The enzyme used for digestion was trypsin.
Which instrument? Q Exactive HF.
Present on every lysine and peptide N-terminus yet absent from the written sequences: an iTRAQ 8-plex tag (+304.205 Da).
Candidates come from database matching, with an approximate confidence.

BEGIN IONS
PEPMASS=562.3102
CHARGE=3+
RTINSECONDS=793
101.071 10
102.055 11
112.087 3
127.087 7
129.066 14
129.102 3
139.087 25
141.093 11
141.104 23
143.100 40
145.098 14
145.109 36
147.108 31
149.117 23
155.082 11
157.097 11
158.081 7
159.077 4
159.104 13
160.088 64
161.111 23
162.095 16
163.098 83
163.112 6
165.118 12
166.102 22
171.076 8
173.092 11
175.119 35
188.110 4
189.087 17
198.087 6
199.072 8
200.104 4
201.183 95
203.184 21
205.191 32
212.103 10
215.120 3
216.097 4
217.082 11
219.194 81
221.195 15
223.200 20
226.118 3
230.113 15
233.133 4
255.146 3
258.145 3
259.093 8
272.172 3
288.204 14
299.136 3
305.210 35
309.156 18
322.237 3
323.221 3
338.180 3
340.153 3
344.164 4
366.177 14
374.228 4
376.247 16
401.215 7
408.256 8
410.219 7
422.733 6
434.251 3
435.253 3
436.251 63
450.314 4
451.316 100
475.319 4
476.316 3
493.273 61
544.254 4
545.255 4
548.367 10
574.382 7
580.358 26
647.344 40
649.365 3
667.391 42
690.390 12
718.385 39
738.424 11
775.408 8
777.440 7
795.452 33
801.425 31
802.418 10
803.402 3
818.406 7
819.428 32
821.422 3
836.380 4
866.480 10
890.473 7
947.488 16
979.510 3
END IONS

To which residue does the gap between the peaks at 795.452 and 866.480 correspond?
The spacing comes out at 71.028. That corresponds to alanine (A), residue mass 71.037.

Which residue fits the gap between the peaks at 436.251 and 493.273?
The separation is 57.022, consistent with glycine (G) at residue mass 57.021.

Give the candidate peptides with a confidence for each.
MGPGATAGASEK (almost certain)

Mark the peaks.
451.316 -> y1 | 580.358 -> y2 | 667.391 -> y3 | 738.424 -> y4 | 795.452 -> y5 | 866.480 -> y6 | 436.251 -> b1 | 493.273 -> b2 | 647.344 -> b4 | 718.385 -> b5 | 819.428 -> b6 | 890.473 -> b7 | 947.488 -> b8 | 777.440 -> y5-18 | 801.425 -> b6-18 | 408.256 -> a1 | 690.390 -> a5 | 198.087 -> int. GAS-18 | 200.104 -> int. AGA | 212.103 -> int. GPG | 216.097 -> int. GAS | 226.118 -> int. PGA | 230.113 -> int. GAT | 102.055 -> E immonium | 305.210 -> whole tag

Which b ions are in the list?
b1, b2, b4, b5, b6, b7 and b8.

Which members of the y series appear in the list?
y1, y2, y3, y4, y5 and y6.

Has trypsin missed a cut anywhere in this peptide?
Zero missed sites.

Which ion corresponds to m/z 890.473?
m/z 890.473 is labelled b7, which refers to the first 7 residues (MGPGATA), charge 1+.